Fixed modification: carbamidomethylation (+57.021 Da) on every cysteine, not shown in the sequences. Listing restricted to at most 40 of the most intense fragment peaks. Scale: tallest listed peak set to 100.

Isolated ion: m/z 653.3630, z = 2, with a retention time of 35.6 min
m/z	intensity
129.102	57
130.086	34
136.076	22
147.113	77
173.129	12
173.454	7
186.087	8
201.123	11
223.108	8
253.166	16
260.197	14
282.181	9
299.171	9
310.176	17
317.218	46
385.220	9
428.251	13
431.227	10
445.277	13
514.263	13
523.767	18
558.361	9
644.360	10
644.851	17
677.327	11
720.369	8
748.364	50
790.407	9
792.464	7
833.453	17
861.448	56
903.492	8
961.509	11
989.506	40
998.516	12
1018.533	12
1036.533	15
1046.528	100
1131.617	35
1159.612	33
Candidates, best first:
1. LRDEYALQGIK (confidence 0.99)
Bond coverage: 9 of 10 | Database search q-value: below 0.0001 | Species: Sulfurospirillum multivorans | Residues the ladder does not order: L1-R2
Annotated peaks: 1046.528 is b9; 147.113 is y1; 129.102 is y1-H2O; 861.448 is b7; 748.364 is b6; 317.218 is y3; 989.506 is b8; 1131.617 is a10; 130.086 is y1-NH3; 1159.612 is b10; 136.076 is immonium Y; 523.767 is b9²⁺; 833.453 is a7; 644.851 is precursor-NH3²⁺; 253.166 is b2-NH3; 1036.533 is y9; 260.197 is y2; 428.251 is y4-NH3; 514.263 is b4; 445.277 is y4; 1018.533 is a9; 677.327 is b5; 961.509 is a8; 431.227 is b7²⁺; 644.360 is precursor-H2O²⁺; 385.220 is b3; 558.361 is y5; 299.171 is internal LQG; 903.492 is y8-H2O; 720.369 is a6; 186.087 is internal QG; 792.464 is y7

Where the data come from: The study's record names Sulfurospirillum multivorans and Sulfurospirillum cavolei NBRC 109482. Cells lysed by bead mill; crude extract run briefly into SDS gel, band excised, reduced, alkylated, trypsin digested, ZipTip desalted; nano-LC C18 90 min gradient, Orbitrap Fusion DDA with HCD. Recorded for this sample: material: cells; extract: crude extract, short SDS gel cleanup. Digest: trypsin. Fragmentation was carried out by HCD, with Orbitrap Fusion as the instrument.